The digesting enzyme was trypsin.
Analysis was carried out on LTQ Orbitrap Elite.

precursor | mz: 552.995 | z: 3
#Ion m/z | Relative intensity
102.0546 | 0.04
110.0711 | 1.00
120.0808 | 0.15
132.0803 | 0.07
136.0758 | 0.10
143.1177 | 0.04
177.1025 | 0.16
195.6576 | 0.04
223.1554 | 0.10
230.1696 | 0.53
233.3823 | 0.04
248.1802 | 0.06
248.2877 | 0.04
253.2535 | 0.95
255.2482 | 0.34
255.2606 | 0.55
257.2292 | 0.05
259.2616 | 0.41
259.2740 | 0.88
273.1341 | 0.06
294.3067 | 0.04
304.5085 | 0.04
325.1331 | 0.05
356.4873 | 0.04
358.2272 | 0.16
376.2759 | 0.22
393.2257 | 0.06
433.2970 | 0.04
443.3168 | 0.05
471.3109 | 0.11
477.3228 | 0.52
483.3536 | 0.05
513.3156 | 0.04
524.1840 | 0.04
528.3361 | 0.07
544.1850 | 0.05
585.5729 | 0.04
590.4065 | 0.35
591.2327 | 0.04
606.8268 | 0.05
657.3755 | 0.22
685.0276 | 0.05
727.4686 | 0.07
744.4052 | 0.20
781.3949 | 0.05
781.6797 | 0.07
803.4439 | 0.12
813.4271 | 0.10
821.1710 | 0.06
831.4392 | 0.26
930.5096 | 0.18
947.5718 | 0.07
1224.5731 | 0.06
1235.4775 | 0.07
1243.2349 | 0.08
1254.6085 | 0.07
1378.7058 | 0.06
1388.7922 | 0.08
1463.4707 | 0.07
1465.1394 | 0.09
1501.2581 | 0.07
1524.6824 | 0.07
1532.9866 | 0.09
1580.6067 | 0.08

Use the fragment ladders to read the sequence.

In neutral form, the 3+ precursor at m/z 552.995 has a mass of 1655.963 Da.

Start at 19.018 (water plus a proton) and follow the y series from the C-terminus:
y1 376.2759: +357.2581 = K(+229.16)
y2 477.3228: +101.0469 = T
y3 590.4065: +113.0837 = L/I
y4 727.4686: +137.0621 = H
What remains between the final y ion and the whole peptide (MH+)? 929.50 = residues not identified by this step

b series, read from the N-terminus, starting from a proton (1.007):
b1 358.2272: +357.2199 = Q with the terminal +229.16
b2 471.3109: +113.0837 = L/I
b3 528.3361: +57.0252 = G
b4 657.3755: +129.0394 = E
b5 744.4052: +87.0297 = S
b6 831.4392: +87.0340 = S
b7 930.5096: +99.0704 = V

(+229.16)-QIGESSVHITK(+229.16) is the matched peptide, and its calculated mass is 1655.961 Da. Note that the steps do not separate L from I.

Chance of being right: 99%
Matched peaks:
* 376.2759 = y1 +K(+229.16)
* 477.3228 = y2 +T
* 590.4065 = y3 +I
* 727.4686 = y4 +H
* 358.2272 = b1 +(+229.16)-Q
* 471.3109 = b2 +I
* 528.3361 = b3 +G
* 657.3755 = b4 +E
* 744.4052 = b5 +S
* 831.4392 = b6 +S
* 930.5096 = b7 +V
* 813.4271 = b6-H2O
* 443.3168 = a2
* 803.4439 = a6
* 102.0546 = imm. E
* 110.0711 = imm. H
* 230.1696 = cleaved tag